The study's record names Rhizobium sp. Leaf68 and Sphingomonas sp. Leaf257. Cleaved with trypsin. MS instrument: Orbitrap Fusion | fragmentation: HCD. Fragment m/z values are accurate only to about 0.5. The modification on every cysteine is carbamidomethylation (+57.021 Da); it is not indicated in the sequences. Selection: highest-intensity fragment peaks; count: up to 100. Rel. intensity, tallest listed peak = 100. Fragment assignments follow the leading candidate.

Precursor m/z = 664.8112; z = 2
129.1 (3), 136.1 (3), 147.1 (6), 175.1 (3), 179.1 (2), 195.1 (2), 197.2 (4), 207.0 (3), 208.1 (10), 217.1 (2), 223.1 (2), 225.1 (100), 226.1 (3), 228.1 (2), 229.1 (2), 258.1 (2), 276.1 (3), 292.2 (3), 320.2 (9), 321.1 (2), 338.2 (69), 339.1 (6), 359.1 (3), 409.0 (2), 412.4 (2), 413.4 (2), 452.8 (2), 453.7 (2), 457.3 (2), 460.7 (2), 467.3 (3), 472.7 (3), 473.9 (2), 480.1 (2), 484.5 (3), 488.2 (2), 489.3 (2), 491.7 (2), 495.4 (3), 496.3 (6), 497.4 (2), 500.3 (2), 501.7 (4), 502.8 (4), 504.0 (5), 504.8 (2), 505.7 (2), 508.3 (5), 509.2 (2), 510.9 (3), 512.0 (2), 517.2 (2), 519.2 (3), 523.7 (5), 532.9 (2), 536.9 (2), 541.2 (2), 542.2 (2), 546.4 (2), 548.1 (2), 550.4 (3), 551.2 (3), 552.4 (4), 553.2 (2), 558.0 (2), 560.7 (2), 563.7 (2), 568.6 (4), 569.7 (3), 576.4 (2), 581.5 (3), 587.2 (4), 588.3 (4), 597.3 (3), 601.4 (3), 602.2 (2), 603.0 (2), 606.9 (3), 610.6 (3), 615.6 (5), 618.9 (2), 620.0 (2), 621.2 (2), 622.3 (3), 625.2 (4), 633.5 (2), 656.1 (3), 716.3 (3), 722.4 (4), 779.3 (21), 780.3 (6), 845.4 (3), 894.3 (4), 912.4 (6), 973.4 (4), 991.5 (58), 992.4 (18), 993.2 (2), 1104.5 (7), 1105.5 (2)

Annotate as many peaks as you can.
ion	m/z
b2	225.1
b3	338.2
y9	991.5
y7	779.3
y9 M+1	992.4
b2-NH3	208.1
b3-H2O	320.2
y10	1104.5
y1	147.1
y7 M+1	780.3
a2	197.2
y6	722.4
y8	894.3
y1-H2O	129.1
b2-H2O	207.0
y2	276.1
immonium Y	136.1
y10 M+1	1105.5

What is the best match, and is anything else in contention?
SHIPDGPGYEEK 0.99